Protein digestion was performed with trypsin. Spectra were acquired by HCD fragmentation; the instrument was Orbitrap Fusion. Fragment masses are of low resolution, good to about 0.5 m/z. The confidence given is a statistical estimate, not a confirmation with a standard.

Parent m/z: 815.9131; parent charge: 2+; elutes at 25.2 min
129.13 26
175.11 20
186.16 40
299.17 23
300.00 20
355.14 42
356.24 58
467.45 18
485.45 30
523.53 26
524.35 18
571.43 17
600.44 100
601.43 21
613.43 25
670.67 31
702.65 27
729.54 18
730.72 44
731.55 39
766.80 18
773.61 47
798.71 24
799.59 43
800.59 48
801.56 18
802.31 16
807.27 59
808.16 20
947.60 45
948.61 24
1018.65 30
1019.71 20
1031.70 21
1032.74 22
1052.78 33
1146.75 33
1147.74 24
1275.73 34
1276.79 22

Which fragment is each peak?
175.11 → y1
600.44 → y5
729.54 → y6
800.59 → y7
947.60 → y8
1018.65 → y9
1146.75 → y10
1275.73 → y11
702.65 → y12^2
766.80 → y14^2
356.24 → b4
485.45 → b5
613.43 → b6
1031.70 → b10
467.45 → b5-18
807.27 → precursor-18^2
601.43 → y5 isotope
801.56 → y7 isotope
948.61 → y8 isotope
1019.71 → y9 isotope
1147.74 → y10 isotope
1276.79 → y11 isotope

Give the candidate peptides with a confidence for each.
VAGKEQAFAEPQEAR
Probability: 0.99

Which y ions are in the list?
y1, y5, y6, y7, y8, y9, y10, y11, y12 and y14.

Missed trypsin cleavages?
1, C-terminal to K4.